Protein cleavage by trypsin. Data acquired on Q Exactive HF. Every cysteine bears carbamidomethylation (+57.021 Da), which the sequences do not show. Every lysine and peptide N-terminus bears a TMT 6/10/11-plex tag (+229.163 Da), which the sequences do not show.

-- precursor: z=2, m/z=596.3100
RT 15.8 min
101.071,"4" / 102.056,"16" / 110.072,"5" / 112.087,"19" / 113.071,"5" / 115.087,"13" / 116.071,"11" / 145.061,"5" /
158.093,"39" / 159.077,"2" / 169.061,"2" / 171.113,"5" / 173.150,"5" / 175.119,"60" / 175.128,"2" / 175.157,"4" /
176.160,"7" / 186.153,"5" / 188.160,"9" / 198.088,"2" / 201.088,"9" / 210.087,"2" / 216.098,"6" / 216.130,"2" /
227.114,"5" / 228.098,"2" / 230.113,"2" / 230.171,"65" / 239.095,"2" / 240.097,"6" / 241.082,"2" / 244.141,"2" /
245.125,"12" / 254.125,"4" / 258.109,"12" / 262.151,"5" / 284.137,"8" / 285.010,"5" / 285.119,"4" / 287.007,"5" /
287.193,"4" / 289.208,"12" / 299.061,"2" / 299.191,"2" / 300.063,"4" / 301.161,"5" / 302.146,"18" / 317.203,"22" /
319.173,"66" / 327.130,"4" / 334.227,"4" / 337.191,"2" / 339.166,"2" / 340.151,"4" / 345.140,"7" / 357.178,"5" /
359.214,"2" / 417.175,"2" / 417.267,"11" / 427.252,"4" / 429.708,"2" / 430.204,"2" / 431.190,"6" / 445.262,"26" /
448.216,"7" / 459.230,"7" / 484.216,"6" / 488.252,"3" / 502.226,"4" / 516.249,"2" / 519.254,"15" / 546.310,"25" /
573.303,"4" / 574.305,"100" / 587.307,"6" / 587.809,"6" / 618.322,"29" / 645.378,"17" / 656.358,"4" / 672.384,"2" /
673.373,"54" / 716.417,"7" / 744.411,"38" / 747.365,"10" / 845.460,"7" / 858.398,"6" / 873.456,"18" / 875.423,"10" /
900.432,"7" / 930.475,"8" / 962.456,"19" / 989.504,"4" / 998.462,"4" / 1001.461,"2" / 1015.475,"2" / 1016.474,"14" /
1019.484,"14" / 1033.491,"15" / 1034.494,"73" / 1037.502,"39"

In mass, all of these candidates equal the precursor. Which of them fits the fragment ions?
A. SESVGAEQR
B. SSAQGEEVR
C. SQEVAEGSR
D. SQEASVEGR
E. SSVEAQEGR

The answer is C.

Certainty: 90%
Marked peaks: y1+ = 175.12, y2+ = 262.15, y3+ = 319.17, y4+ = 448.22, y5+ = 519.25, y6+ = 618.32, y7+ = 747.37, y8+ = 875.42, b1+ = 317.20, b2+ = 445.26, b3+ = 574.31, b4+ = 673.37, b5+ = 744.41, b6+ = 873.46, b7+ = 930.48, y1-NH3+ = 158.09, y2-H2O+ = 244.14, y2-NH3+ = 245.13, y3-H2O+ = 301.16, y3-NH3+ = 302.15, y4-H2O+ = 430.20, y4-NH3+ = 431.19, y4-NH3++ = 216.10, y5-NH3+ = 502.23, y8-NH3+ = 858.40, b2-H2O+ = 427.25, a1+ = 289.21, a2+ = 417.27, a3+ = 546.31, a4+ = 645.38, a5+ = 716.42, a6+ = 845.46, precursor-H2O++ = 587.31, int(GS) = 145.06, int(VA) = 171.11, int(AE) = 201.09, int(QE-CO) = 230.11, int(QE-H2O) = 240.10, int(QE) = 258.11, int(QEV-H2O) = 339.17, int(AEGS) = 345.14, int(QEV) = 357.18, imm. Q = 101.07, imm. E = 102.06, imm. R-NH3 = 112.09, whole tag = 230.17, precursor-H2O++ iso1 = 587.81